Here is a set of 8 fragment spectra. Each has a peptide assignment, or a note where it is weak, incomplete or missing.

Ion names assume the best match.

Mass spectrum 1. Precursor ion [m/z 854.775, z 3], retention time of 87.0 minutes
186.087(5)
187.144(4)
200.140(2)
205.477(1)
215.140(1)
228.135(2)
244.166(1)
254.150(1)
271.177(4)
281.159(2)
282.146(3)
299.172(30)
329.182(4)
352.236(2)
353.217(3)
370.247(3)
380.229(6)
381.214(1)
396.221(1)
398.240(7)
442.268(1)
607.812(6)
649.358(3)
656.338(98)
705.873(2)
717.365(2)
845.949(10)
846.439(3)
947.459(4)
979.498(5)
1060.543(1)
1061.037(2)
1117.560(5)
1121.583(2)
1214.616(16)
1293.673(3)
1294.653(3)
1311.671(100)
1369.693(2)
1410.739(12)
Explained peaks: {"y(16) 2+": 979.50, "y(18) 2+": 1117.56, "b(3)": 329.18, "a(2)": 187.14, "y(5)": 649.36, "b(11)": 1294.65, "y(17) 2+": 1061.04, "y(11)": 1369.69, "y(9)": 1121.58, "b(4)": 442.27, "b(2)": 215.14}
Possible identities: {"TINLYPLTNYTFGTKE[+57.0215]PLYEK": 0.25, "TINLYPLTNYTFGTK[+57.0215]EPLYEK": 0.15}
The site of the modification is ambiguous.

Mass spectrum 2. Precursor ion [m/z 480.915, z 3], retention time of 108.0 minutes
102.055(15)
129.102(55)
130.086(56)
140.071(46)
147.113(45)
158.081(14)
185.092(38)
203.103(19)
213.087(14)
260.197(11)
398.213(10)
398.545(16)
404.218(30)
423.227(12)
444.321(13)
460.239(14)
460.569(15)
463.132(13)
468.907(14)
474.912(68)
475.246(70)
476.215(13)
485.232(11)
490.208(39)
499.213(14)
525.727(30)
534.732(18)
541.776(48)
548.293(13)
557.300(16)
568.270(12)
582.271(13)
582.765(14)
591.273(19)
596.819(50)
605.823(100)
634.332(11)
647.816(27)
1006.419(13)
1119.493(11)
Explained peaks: {"y(10) 2+": 605.82, "precursor-NH3 3+": 475.25, "precursor-H2O 3+": 474.91, "y(1)-NH3": 130.09, "y(1)-H2O": 129.10, "y(10)-H2O 2+": 596.82, "y(1)": 147.11, "y(10) 3+": 404.22, "a(2)": 203.10, "y(9) 2+": 557.30, "a(1)": 102.06, "b(2)-H2O": 213.09, "y(4)": 444.32, "y(9)-H2O 2+": 548.29, "y(2)": 260.20}
Possible identities: {"ETPFELIEALLK + a calcium ion in place of two protons (+37.947 Da) (site open)": 0.40}

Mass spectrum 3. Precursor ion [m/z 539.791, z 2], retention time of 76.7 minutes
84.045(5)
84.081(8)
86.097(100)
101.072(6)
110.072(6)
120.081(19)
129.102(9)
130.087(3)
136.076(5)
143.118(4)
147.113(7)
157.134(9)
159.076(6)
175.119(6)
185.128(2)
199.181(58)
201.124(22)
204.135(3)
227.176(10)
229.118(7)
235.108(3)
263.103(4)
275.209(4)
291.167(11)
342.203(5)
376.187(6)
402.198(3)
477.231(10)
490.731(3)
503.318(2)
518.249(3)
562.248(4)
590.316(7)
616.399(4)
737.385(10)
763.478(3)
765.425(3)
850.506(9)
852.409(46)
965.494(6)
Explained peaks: {"imm(L/I)": 86.10, "a(2)": 199.18, "y(7)": 852.41, "internal ID-CO": 201.12, "imm(F)": 120.08, "y(3)": 291.17, "y(4)": 477.23, "y(6)": 737.39, "b(2)": 227.18, "y(1)-H2O": 129.10, "imm(K-NH3)": 84.08, "y(5)": 590.32, "internal ID": 229.12, "y(1)": 147.11, "internal IDF": 376.19, "y(8)": 965.49, "b(3)": 342.20, "internal DF": 263.10, "internal DFLE[+57.0215]": 562.25, "y(1)-NH3": 130.09, "internal DF-CO": 235.11, "y(2)": 204.14}
Possible identities: {"LIDFLE[+57.0215]SGK": 0.90}

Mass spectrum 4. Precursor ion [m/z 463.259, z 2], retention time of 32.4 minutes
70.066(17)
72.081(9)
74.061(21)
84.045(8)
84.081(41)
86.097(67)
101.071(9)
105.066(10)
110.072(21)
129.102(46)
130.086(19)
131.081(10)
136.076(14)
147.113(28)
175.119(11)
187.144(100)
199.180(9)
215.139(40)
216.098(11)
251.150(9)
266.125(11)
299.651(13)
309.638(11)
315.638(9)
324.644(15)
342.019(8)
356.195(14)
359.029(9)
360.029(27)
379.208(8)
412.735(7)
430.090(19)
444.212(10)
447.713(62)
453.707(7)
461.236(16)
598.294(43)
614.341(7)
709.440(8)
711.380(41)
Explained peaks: -
Possible identities: no reliable match

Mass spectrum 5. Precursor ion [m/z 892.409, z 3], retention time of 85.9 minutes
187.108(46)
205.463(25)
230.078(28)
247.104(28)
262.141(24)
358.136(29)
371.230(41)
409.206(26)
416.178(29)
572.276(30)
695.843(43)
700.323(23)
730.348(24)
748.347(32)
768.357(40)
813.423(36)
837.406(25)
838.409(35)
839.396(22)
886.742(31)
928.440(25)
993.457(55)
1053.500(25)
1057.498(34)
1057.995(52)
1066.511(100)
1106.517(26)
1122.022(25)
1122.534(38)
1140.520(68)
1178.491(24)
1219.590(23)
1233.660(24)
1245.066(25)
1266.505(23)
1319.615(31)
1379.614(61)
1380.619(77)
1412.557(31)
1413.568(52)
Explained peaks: -
Possible identities: no reliable match

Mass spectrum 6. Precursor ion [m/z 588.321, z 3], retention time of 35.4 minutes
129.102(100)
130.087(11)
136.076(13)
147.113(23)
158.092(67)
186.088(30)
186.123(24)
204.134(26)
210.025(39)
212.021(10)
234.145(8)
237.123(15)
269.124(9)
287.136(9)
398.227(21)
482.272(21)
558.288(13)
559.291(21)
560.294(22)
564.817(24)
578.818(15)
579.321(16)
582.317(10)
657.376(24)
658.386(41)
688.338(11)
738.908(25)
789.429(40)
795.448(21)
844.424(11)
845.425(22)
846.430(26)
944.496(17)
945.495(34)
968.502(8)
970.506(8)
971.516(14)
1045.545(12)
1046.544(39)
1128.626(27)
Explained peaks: {"y(1)-H2O": 129.10, "a(2)": 158.09, "y(6)": 658.39, "y(14) 2+": 789.43, "b(2)": 186.09, "y(10)": 1128.63, "y(13) 2+": 738.91, "y(12) 2+": 657.38, "internal GK": 186.12, "y(10) 2+": 564.82, "y(1)": 147.11, "y(7) 2+": 398.23, "y(7)": 795.45, "imm(Y)": 136.08, "y(1)-NH3": 130.09, "precursor-H2O 3+": 582.32, "b(3)": 287.14, "b(3)-H2O": 269.12, "b(9)": 968.50}
Possible identities: {"[+57.0215]-GATYGKPVHHGVNQLK": 0.70}

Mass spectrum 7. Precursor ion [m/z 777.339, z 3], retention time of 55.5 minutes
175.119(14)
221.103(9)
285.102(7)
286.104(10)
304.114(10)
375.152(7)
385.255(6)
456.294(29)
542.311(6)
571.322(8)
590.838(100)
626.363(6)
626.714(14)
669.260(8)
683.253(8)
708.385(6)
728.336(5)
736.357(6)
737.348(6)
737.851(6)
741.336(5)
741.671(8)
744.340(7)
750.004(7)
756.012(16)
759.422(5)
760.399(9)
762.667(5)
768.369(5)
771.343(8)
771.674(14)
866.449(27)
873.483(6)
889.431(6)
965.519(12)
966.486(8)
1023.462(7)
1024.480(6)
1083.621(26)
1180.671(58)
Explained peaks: {"y(4)": 456.29, "y(8)": 866.45, "precursor-CH4SO 3+": 756.01, "b(10) 2+": 626.71, "precursor-NH3 3+": 771.67, "y(1)": 175.12, "y(9)": 965.52, "b(2)-CH4SO": 221.10, "precursor-H2O 3+": 771.34, "y(5)": 571.32, "b(11) 2+": 683.25, "y(18) 2+": 1023.46, "b(2)": 285.10, "y(3)": 385.26, "y(6)": 708.39, "y(19) 3+": 728.34}
Possible identities: {"M[+15.9949]HDLNTDQENLVGTHDAPIR with a calcium ion in place of two protons (+37.947 Da); the site is not settled": 0.40}

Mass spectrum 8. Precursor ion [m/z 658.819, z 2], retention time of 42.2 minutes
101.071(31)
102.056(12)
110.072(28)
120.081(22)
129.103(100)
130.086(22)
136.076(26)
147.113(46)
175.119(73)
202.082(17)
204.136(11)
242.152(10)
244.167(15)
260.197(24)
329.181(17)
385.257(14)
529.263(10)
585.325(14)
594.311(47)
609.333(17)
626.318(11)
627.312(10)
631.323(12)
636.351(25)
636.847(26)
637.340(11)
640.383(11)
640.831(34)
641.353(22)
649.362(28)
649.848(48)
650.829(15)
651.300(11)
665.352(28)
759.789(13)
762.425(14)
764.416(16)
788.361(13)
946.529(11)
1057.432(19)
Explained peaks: {"y(1)-H2O": 129.10, "y(1)": 147.11, "imm(Q)": 101.07, "imm(H)": 110.07, "y(2)": 260.20, "y(1)-NH3": 130.09, "b(9)": 1057.43, "b(2)": 202.08, "y(6)": 762.43, "imm(E)": 102.06}
Possible identities: {"SNESHC[+71.0371]SLQIK": 0.35}

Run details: Source organism: Homo sapiens. Proteolysis was carried out with trypsin. Fragment spectra were generated by HCD and measured on Q Exactive HF.